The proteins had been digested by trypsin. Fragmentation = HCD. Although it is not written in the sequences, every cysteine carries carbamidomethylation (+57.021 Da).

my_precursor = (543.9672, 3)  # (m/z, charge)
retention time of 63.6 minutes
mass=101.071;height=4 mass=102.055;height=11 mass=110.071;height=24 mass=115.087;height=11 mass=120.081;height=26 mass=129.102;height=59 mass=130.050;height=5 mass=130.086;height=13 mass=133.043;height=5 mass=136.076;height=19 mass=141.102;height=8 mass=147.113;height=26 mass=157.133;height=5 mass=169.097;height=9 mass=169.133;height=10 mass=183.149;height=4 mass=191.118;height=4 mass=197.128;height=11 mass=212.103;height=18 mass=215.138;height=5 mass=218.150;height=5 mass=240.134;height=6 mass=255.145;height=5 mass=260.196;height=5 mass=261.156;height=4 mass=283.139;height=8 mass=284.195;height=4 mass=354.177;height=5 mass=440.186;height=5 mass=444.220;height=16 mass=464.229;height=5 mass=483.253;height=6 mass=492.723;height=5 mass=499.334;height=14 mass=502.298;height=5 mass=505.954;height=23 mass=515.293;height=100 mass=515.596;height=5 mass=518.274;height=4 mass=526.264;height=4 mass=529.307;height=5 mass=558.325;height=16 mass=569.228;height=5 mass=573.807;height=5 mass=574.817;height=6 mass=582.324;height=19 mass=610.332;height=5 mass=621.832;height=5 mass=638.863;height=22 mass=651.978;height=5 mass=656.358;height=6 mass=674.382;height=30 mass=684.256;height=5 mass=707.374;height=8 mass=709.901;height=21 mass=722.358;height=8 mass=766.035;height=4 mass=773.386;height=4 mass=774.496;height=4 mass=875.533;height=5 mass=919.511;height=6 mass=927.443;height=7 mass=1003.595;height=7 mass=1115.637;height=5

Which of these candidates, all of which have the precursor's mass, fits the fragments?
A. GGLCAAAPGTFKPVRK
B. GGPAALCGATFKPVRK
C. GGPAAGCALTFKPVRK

Choose B, GGPAALCGATFKPVRK. Matched b and y ions per candidate: 4 for A, 13 for B and 10 for C.

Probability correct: 0.99
Peak annotations:
129.102  y1-H2O
674.382  y12++
120.081  F immonium
147.113  y1
505.954  y14+++
638.863  y11++
709.901  y13++
582.324  y10++
212.103  b3
499.334  y4
130.086  y1-NH3
283.139  b4
1003.595  y9
240.134  internal PAA
255.145  a4
573.807  y10-NH3++
502.298  y9++
875.533  y7
354.177  b5
133.043  C(cam) immonium
774.496  y6